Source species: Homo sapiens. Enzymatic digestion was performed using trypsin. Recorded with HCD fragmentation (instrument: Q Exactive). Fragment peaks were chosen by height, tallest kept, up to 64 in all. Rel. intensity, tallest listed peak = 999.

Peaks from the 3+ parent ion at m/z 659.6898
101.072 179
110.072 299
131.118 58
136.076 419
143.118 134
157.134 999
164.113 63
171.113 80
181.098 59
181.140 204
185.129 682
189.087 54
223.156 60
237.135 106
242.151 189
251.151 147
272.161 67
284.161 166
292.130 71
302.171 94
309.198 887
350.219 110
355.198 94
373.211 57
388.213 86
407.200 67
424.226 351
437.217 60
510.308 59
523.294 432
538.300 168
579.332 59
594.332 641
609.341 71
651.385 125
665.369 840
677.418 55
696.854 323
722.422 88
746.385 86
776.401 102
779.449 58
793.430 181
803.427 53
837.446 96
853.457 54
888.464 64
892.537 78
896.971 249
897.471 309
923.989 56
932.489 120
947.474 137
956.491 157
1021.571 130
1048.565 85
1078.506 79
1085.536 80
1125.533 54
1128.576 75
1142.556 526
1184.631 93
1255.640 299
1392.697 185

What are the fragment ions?
imm(Q) = 101.072; imm(H) = 110.072; imm(Y) = 136.076; int. LG-CO = 143.118; a2 = 157.134; y1-NH3 = 164.113; int. LG = 171.113; y1 = 181.140; b2 = 185.129; int. ST = 189.087; int. HL-CO = 223.156; int. VH = 237.135; int. AAV = 242.151; int. HL = 251.151; b3 = 272.161; int. STL-H2O = 284.161; int. YQ = 292.130; int. STL = 302.171; y3 = 309.198; int. LVH = 350.219; b4-H2O = 355.198; b4 = 373.211; y8-H2O++ = 388.213; y4-NH3 = 407.200; y4 = 424.226; int. HLGE = 437.217; y5 = 523.294; y6 = 594.332; y7 = 665.369; y13++ = 696.854; b7 = 722.422; y14++ = 746.385; y8-NH3 = 776.401; y8 = 793.430; y16++ = 853.457; y17-NH3++ = 888.464; y17++ = 896.971; y17++ isotope = 897.471; y18++ = 932.489; y9 = 956.491; b10 = 1021.571; y10 = 1085.536; y11-NH3 = 1125.533; y11 = 1142.556; b11 = 1184.631; y12 = 1255.640; y13 = 1392.697

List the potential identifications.
LASTLVHLGEYQAAVDGAR(+6.02)
Confidence in the match: confident, 99%